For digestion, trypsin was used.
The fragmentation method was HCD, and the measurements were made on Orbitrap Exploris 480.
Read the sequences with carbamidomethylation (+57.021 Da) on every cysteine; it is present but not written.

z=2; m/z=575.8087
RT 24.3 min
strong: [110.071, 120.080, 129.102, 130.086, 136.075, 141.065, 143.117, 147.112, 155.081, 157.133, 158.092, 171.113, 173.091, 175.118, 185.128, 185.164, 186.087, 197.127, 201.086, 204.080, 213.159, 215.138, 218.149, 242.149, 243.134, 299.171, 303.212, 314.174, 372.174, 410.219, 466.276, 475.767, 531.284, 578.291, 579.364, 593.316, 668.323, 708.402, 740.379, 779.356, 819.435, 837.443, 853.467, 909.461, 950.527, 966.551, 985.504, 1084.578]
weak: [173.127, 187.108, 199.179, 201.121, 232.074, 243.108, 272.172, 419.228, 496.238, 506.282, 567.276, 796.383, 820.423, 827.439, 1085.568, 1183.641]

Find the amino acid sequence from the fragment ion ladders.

The precursor appears at m/z 575.8087 with charge 2+; its neutral mass is 1149.603 Da.

From the C-terminus, the y series, with water plus one proton (19.018) as its origin:
y1 175.118: +156.100 = R
y2 303.212: +128.094 = K
y3 466.276: +163.064 = Y
y4 579.364: +113.088 = L/I
y5 708.402: +129.038 = E
y6 837.443: +129.041 = E
y7 950.527: +113.084 = L/I
What remains between the final y ion and the whole peptide (MH+)? 200.08 = a gap that could be A + E

Take a proton (1.007) as the start and read the b series from the N-terminus:
b2 201.086: +200.079 = a gap that could be A + E
b3 314.174: +113.088 = L/I

From these steps alone: {200.079}LEELYKR. Leu and Ile weigh the same, so both are written L.

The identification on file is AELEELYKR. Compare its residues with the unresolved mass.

Gap 200.079 -> AE (200.080)
Peptide mass: 1149.603 Da (calculated).

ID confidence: 99%
Ion assignments: {"136.075": "immonium Y", "158.092": "y1-NH3", "173.091": "a2", "175.118": "y1", "201.086": "b2", "215.138": "EL-CO internal", "243.134": "EL internal", "303.212": "y2", "314.174": "b3", "372.174": "ELE internal", "410.219": "y6-H2O(2+)", "419.228": "y6(2+)", "466.276": "y3", "475.767": "y7(2+)", "531.284": "y8-H2O(2+)", "579.364": "y4", "708.402": "y5", "819.435": "y6-H2O", "820.423": "y6-NH3", "837.443": "y6", "950.527": "y7"}